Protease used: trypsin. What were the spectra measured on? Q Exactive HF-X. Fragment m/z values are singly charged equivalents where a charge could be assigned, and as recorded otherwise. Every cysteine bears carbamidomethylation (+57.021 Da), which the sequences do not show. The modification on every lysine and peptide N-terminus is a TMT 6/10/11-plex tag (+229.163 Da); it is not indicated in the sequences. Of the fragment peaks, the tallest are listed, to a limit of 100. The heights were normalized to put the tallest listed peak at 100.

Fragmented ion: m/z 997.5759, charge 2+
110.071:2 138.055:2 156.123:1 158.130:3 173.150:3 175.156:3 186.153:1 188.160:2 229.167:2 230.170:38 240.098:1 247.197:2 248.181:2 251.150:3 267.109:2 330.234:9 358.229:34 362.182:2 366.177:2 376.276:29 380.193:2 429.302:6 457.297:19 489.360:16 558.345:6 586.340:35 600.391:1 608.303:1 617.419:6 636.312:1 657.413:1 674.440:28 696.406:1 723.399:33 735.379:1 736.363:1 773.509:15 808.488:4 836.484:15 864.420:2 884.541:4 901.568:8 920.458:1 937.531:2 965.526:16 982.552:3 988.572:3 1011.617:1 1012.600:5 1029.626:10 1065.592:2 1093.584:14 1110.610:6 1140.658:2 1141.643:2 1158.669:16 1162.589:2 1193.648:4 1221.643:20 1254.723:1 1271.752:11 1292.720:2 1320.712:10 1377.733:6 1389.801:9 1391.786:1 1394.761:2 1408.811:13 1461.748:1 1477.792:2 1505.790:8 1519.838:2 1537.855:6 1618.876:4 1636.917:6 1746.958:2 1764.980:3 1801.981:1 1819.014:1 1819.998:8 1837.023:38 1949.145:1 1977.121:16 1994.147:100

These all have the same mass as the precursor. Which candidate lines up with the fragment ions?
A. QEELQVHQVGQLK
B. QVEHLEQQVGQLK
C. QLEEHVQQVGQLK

B.

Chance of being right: 0.99
What each peak is:
* 110.071 = H immonium
* 230.170 = tag ion
* 251.150 = int(HL)
* 267.109 = int(EH)
* 330.234 = a1
* 358.229 = b1
* 362.182 = int(EHL-H2O)
* 366.177 = int(VEH)
* 376.276 = y1
* 380.193 = int(EHL)
* 429.302 = a2
* 457.297 = b2
* 489.360 = y2
* 558.345 = a3
* 586.340 = b3
* 600.391 = y3-NH3
* 617.419 = y3
* 657.413 = y4-NH3
* 674.440 = y4
* 723.399 = b4
* 773.509 = y5
* 808.488 = a5
* 836.484 = b5
* 884.541 = y6-NH3
* 901.568 = y6
* 937.531 = a6
* 965.526 = b6
* 988.572 = prec-H2O++
* 1012.600 = y7-NH3
* 1029.626 = y7
* 1065.592 = a7
* 1093.584 = b7
* 1140.658 = y8-H2O
* 1141.643 = y8-NH3
* 1158.669 = y8
* 1193.648 = a8
* 1221.643 = b8
* 1254.723 = y9-NH3
* 1271.752 = y9
* 1292.720 = a9
* 1320.712 = b9
* 1377.733 = b10
* 1391.786 = y10-NH3
* 1408.811 = y10
* 1477.792 = a11
* 1505.790 = b11
* 1519.838 = y11-H2O
* 1537.855 = y11
* 1618.876 = b12
* 1636.917 = y12
* 1994.147 = prec